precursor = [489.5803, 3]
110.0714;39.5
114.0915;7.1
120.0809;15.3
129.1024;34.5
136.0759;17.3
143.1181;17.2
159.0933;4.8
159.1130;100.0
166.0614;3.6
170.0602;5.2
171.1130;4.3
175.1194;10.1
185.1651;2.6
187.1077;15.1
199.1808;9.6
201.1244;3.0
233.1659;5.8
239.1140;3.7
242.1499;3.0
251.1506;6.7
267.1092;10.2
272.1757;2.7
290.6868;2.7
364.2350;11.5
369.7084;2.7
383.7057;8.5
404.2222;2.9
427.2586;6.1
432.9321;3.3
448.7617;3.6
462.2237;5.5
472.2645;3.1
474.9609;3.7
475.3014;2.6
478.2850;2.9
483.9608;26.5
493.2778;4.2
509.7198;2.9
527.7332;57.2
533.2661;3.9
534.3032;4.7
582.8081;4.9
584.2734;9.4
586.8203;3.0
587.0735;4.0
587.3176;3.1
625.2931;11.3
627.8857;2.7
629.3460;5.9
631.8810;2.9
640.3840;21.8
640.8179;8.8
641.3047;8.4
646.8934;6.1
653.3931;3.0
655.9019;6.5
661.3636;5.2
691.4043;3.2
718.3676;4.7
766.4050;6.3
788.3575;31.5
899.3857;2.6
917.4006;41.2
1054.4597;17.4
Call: SVLIHEYYSREA
Confidence: 99%
Modifications: none | Formula: C66H99N17O21 | Precursor mass error: -0.7 ppm | Share of listed intensity explained: 57% | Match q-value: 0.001 | Protein: Eukaryotic translation initiation factor 3 subunit F (EIF3F, O00303) | Precursor neutral mass: 1465.719 Da
Labelled peaks:
110.0714 imm H
136.0759 imm Y
159.1130 a2
187.1077 b2
239.1140 int. HE-28
251.1506 int. IH
267.1092 int. HE
364.2350 int. LIH
493.2778 int. LIHE
527.7332 y8^2
584.2734 y9^2
625.2931 y5
640.8179 y10^2
661.3636 b6-18
788.3575 y6
899.3857 y7-18
917.4006 y7
1054.4597 y8

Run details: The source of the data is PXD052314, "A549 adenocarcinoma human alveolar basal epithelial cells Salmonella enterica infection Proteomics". The study's record names Escherichia coli and Homo sapiens. Measurement was carried out with no protease digestion. Recorded with HCD fragmentation (instrument: Orbitrap Exploris 480).